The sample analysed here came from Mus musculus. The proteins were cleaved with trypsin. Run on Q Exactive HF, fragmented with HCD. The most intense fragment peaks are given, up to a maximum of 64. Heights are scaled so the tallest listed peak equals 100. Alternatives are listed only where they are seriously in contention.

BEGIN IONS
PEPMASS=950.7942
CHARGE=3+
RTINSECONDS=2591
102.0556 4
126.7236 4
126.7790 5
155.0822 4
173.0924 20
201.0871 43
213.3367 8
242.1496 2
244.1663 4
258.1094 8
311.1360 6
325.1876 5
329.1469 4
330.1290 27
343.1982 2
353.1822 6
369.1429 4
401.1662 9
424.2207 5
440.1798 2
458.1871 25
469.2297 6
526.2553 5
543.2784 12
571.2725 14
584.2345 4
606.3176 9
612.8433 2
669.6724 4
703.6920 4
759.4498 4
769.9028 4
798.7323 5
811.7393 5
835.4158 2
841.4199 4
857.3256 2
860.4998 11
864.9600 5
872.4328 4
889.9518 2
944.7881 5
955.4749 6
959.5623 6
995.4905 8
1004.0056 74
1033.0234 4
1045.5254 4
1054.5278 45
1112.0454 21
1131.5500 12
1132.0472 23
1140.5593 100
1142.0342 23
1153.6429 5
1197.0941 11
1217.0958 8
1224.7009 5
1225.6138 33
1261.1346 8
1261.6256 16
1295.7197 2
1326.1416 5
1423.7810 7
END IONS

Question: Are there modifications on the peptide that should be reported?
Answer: No modification to report.

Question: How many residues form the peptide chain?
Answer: 28 residues long.

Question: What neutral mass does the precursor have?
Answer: 2849.361 Da, found by subtracting 1.00728 from the m/z and multiplying the difference by 3.

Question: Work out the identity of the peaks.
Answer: 102.0556 [imm(E)], 173.0924 [a2+], 201.0871 [b2+], 242.1496 [int AGI], 258.1094 [int QE], 330.1290 [b3+], 401.1662 [b4+], 440.1798 [b5-H2O+], 458.1871 [b5+], 543.2784 [a6+], 571.2725 [b6+], 584.2345 [int PNQED], 612.8433 [y12++], 759.4498 [y7+], 769.9028 [y15++], 860.4998 [y8+], 889.9518 [y17-NH3++], 944.7881 [precursor-H2O+++], 955.4749 [y18++], 959.5623 [y9+], 995.4905 [y19-NH3++], 1004.0056 [y19++], 1045.5254 [y20-H2O++], 1054.5278 [y20++], 1112.0454 [y21++], 1131.5500 [y22-H2O++], 1132.0472 [y22-NH3++], 1140.5593 [y22++], 1153.6429 [y11+], 1197.0941 [y23++], 1217.0958 [y24-NH3++], 1224.7009 [y12+], 1225.6138 [y24++], 1261.1346 [y25++], 1261.6256 [y25++ iso1], 1295.7197 [y13+], 1423.7810 [y14+]

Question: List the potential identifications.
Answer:
* AEEAGIGDTPNQEDQAAGHVTQARVASK [firm]

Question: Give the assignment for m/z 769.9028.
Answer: Ion y15++ is the peak at m/z 769.9028: the last 15 residues (DQAAGHVTQARVASK), charge 2+.

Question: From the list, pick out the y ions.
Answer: y7, y8, y9, y11, y12, y13, y14, y15, y18, y19, y20, y21, y22, y23, y24 and y25.

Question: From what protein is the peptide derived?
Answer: Isoform Tau-A of Microtubule-associated protein tau (Mapt, P10637-2), residues 92 to 119; the same sequence is also encoded elsewhere (other genes: 2).